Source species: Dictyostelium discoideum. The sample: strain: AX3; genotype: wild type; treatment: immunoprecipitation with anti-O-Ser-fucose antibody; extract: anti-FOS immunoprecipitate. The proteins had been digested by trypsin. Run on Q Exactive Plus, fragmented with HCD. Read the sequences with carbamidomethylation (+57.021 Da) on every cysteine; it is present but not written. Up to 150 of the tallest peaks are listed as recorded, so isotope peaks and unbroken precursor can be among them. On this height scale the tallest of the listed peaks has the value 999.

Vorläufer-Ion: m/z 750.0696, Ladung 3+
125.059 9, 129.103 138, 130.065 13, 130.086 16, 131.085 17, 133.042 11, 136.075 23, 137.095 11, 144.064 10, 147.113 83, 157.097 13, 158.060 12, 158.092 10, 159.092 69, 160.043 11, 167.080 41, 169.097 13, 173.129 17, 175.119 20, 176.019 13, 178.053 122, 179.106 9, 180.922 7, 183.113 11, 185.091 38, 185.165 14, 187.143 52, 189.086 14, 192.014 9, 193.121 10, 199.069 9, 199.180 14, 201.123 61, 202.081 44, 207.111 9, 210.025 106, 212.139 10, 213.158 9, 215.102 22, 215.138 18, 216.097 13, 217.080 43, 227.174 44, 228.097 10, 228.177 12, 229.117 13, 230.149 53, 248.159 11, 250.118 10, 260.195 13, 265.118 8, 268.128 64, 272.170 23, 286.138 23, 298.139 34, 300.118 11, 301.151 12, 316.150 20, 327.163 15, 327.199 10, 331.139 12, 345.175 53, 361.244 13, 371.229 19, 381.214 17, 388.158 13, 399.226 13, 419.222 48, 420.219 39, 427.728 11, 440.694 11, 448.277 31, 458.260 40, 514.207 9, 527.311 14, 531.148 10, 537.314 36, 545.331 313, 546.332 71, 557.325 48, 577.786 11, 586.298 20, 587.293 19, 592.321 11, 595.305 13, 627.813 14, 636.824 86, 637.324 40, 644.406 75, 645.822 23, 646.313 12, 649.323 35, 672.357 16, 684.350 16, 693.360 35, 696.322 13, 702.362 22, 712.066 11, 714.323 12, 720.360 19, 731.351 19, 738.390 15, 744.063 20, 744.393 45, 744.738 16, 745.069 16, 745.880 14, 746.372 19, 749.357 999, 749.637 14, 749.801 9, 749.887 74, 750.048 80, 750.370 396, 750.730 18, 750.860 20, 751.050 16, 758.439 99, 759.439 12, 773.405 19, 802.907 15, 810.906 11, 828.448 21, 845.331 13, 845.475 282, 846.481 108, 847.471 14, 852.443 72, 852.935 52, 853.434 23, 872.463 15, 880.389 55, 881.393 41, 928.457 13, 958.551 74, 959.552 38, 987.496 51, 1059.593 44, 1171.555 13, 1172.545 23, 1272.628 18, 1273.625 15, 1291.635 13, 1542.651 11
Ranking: {"TKDIVDTVDTTTISNVPSTIK": "firm, 99%"}
PTMs: none; Calculated mass: 2247.1846 Da; Matched intensity: 48%; Measured neutral mass: 2247.187 Da; Residues the ladder does not order: T1-K2
Ions assigned: 147.113 [y1] | 260.195 [y2] | 361.244 [y3] | 448.277 [y4] | 545.331 [y5] | 644.406 [y6] | 758.439 [y7] | 845.475 [y8] | 958.551 [y9] | 1059.593 [y10] | 738.390 [y14²⁺] | 230.149 [b2] | 345.175 [b3] | 458.260 [b4] | 557.325 [b5] | 672.357 [b6] | 773.405 [b7] | 872.463 [b8] | 987.496 [b9] | 595.305 [b11²⁺] | 645.822 [b12²⁺] | 702.362 [b13²⁺] | 745.880 [b14²⁺] | 802.907 [b15²⁺] | 852.443 [b16²⁺] | 129.103 [y1-H2O] | 130.086 [y1-NH3] | 527.311 [y5-H2O] | 828.448 [y8-NH3] | 212.139 [b2-H2O] | 327.163 [b3-H2O] | 427.728 [b8-H2O²⁺] | 1172.545 [b11-NH3] | 586.298 [b11-H2O²⁺] | 1272.628 [b12-H2O] | 636.824 [b12-H2O²⁺] | 693.360 [b13-H2O²⁺] | 744.063 [precursor-H2O³⁺] | 744.393 [precursor-NH3³⁺] | 157.097 [int. PS-CO] | 167.080 [int. PS-H2O] | 173.129 [int. TV-CO] | 183.113 [int. TV-H2O] | 185.091 [int. PS] | 185.165 [int. IV-CO] | 187.143 [int. TI-CO] | 189.086 [int. ST] | 199.069 [int. DT-H2O] | 201.123 [int. TV] | 202.081 [int. SN] | 213.158 [int. IV] | 215.102 [int. VD] | 215.138 [int. TI] | 217.080 [int. DT] | 229.117 [int. DI] | 268.128 [int. PST-H2O] | 286.138 [int. PST] | 298.139 [int. VDT-H2O] | 301.151 [int. SNV] | 316.150 [int. VDT] | 399.226 [int. PSTI] | 546.332 [y5+i] | 637.324 [b12-H2O²⁺+i] | 759.439 [y7+i] | 846.481 [y8+i] | 959.552 [y9+i] | 1273.625 [b12-H2O+i]